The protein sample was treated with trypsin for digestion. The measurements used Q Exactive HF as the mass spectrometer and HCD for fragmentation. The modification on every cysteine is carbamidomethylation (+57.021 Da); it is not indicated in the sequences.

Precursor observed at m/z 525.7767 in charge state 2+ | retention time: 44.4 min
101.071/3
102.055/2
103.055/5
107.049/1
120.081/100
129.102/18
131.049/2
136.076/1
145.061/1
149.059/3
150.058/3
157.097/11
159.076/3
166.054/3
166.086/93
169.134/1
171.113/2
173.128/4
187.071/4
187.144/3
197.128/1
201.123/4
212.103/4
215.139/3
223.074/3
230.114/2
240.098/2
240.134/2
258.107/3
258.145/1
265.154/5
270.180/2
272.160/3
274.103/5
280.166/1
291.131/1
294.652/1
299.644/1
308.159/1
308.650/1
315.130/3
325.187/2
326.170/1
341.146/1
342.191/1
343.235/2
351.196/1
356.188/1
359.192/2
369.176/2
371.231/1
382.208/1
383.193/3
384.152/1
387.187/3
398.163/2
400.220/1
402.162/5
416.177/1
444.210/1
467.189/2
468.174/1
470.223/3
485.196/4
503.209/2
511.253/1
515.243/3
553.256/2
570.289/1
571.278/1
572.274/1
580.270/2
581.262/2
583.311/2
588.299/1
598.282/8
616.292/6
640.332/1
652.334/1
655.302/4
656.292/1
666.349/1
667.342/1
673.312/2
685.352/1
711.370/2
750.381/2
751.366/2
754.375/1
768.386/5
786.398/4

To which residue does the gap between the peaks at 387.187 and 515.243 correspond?
It works out to 128.056, which fits glutamine (Q) (residue mass 128.059).

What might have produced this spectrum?
LSGEQTIGVF
Reliability: 0.99

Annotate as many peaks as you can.
immonium Q (101.071), immonium E (102.055), immonium F (120.081), int GV-CO (129.102), int SG (145.061), int GV (157.097), int GE-CO (159.076), y(1) (166.086), int IG (171.113), a(2) (173.128), int GE (187.071), int TI-CO (187.144), int TI-H2O (197.128), b(2) (201.123), int QT-H2O (212.103), int TI (215.139), int QT (230.114), int EQ-H2O (240.098), b(3)-H2O (240.134), int EQ (258.107), b(3) (258.145), y(2) (265.154), int IGV (270.180), int TIG (272.160), int SGE (274.103), int GEQ (315.130), a(4) (359.192), b(4)-H2O (369.176), int TIGV (371.231), b(4) (387.187), int QTIG (400.220), int SGEQ (402.162), int GEQT (416.177), b(5) (515.243), a(6) (588.299), b(6)-H2O (598.282), b(6) (616.292), b(7)-H2O (711.370), b(8)-H2O (768.386), b(8) (786.398)